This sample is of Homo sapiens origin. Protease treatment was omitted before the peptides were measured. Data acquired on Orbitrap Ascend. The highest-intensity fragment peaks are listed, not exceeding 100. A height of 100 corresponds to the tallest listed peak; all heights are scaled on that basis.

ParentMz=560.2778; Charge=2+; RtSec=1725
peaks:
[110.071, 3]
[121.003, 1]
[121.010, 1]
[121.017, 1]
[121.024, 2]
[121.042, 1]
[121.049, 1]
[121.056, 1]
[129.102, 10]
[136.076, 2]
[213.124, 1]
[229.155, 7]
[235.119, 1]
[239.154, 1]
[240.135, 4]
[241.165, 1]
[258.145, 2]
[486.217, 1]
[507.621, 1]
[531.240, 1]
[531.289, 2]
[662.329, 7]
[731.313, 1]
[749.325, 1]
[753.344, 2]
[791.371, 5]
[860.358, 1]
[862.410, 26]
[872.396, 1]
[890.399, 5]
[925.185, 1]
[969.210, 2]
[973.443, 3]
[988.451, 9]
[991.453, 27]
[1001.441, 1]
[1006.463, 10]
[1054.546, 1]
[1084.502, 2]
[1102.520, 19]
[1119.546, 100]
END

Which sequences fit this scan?
KEAEMRQDL 99%

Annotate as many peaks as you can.
240.135 b2-H2O
258.145 b2
486.217 b8-NH3^2
531.289 y4
662.329 y5
791.371 y6
862.410 y7
973.443 y8-H2O
988.451 b8
991.453 y8
1119.546 precursor

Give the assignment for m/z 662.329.
For m/z 662.329, the assignment is y5: the last 5 residues (MRQDL), charge 1+.

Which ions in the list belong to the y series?
y4, y5, y6, y7 and y8.